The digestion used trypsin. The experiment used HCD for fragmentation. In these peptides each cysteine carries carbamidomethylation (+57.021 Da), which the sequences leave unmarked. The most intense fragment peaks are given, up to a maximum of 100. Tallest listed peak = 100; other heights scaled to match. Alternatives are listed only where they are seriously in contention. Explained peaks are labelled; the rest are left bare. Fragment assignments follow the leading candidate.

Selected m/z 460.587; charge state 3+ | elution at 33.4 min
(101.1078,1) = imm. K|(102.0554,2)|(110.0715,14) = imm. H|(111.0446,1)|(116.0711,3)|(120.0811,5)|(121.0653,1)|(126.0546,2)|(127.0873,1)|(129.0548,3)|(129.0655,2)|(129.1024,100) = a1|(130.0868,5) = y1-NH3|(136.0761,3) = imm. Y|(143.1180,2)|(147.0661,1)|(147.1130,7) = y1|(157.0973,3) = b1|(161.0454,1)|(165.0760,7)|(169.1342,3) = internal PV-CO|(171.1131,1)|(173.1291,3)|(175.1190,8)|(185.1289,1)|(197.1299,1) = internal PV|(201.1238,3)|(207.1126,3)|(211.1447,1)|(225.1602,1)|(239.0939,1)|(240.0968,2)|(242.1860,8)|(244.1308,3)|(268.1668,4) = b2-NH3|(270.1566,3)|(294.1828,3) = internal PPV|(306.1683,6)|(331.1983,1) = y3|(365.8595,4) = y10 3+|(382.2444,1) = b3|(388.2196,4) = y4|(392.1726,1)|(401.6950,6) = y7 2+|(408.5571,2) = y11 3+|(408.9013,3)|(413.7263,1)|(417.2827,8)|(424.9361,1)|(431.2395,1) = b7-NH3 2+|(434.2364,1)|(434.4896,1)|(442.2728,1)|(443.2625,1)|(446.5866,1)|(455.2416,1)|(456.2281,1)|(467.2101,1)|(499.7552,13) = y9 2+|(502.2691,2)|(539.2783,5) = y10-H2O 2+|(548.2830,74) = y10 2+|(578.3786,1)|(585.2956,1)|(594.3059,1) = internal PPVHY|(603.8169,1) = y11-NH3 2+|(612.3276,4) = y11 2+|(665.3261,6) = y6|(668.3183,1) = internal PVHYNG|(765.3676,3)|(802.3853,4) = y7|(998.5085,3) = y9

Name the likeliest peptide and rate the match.
  [Carbamyl]-LKPPVHYNGPSK, probability 0.99